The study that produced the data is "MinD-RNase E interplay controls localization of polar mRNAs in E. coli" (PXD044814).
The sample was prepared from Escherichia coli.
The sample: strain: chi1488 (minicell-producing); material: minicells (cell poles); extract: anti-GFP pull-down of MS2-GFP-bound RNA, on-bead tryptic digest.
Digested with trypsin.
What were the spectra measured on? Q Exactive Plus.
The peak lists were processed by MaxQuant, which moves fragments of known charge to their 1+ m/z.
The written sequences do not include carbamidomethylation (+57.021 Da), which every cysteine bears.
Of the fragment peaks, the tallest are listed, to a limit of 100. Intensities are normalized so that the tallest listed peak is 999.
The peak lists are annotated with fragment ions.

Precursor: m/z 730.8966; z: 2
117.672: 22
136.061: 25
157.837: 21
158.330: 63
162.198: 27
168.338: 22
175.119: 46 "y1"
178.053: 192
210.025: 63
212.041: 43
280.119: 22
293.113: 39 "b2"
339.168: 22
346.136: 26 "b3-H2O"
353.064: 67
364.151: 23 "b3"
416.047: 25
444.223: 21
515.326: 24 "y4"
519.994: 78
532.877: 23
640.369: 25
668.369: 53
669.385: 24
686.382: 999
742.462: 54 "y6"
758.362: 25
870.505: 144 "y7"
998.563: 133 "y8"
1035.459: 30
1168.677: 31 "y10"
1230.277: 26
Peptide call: EYAVQQNINILR
Match confidence: 0.99
Mods: none
Calculated monoisotopic mass: 1459.7783 Da
Precursor error: +0.2 ppm
Explained intensity: 21%
Species: Escherichia coli
Measured neutral mass: 1459.779 Da
Residues whose order the peaks leave open: E1-Y2, N7-I8, N9-L11